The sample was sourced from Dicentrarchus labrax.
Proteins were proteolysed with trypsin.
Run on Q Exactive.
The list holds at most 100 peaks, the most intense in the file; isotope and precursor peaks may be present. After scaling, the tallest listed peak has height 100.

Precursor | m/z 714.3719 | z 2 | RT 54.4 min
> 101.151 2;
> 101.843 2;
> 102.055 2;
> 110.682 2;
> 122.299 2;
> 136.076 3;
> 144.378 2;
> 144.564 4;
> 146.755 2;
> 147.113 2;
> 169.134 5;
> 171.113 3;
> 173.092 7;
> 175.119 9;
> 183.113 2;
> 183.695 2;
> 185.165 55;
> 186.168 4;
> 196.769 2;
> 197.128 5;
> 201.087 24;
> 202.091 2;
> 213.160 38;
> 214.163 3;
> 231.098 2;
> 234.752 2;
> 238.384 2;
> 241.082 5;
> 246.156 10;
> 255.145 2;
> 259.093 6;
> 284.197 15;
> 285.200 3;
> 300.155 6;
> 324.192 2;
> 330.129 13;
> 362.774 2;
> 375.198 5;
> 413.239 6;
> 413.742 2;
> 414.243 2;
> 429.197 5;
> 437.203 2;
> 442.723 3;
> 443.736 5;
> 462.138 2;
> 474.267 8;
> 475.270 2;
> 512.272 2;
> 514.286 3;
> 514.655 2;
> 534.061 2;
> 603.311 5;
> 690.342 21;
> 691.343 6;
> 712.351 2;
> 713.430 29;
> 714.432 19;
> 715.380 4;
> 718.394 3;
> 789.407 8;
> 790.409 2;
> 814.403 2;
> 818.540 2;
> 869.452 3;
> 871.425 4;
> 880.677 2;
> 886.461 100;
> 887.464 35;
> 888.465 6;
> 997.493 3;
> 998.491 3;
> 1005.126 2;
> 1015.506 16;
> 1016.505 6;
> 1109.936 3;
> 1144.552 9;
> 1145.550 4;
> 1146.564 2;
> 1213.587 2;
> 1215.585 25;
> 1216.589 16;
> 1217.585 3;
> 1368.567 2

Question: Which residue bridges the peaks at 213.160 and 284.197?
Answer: Here the gap is 71.037, a match for alanine (A) with its residue mass of 71.037.

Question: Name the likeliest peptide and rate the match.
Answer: LVAEEPVSEVEAR
Estimated confidence: 99%
Could also be: n/a

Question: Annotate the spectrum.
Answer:
m/z 102.06: imm E
m/z 169.13: int PV-28
m/z 171.11: int VA
m/z 173.09: int AE-28
m/z 175.12: y1
m/z 185.17: a2
m/z 186.17: a2 M+1
m/z 197.13: int PV
m/z 201.09: int AE
m/z 202.09: int AE M+1
m/z 213.16: b2
m/z 214.16: b2 M+1
m/z 231.10: int EE-28
m/z 241.08: int EE-18
m/z 246.16: y2
m/z 259.09: int EE
m/z 284.20: b3
m/z 285.20: b3 M+1
m/z 300.16: int VAE
m/z 330.13: int AEE
m/z 375.20: y3
m/z 413.24: b4
m/z 414.24: b4 M+1
m/z 429.20: int VAEE
m/z 443.74: y8^2
m/z 474.27: y4
m/z 475.27: y4 M+1
m/z 512.27: int PVSEV
m/z 603.31: y5
m/z 690.34: y6
m/z 691.34: y6 M+1
m/z 789.41: y7
m/z 790.41: y7 M+1
m/z 886.46: y8
m/z 887.46: y8 M+1
m/z 888.47: y8 M+2
m/z 997.49: y9-18
m/z 998.49: y9-18 M+1
m/z 1015.51: y9
m/z 1016.51: y9 M+1
m/z 1144.55: y10
m/z 1145.55: y10 M+1
m/z 1215.59: y11
m/z 1216.59: y11 M+1
m/z 1217.59: y11 M+2

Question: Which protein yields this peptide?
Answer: NADH dehydrogenase [ubiquinone] iron-sulfur protein 6, mitochondrial (ndufs6, A0A8P4KNK0), residues 75 to 87.

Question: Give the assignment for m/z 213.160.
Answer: The ion at m/z 213.160 is b2, corresponding to the first 2 residues (LV), charge 1+.

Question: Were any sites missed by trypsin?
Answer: No, none.

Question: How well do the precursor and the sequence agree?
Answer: Computed m/z 714.3725, giving -0.8 ppm error.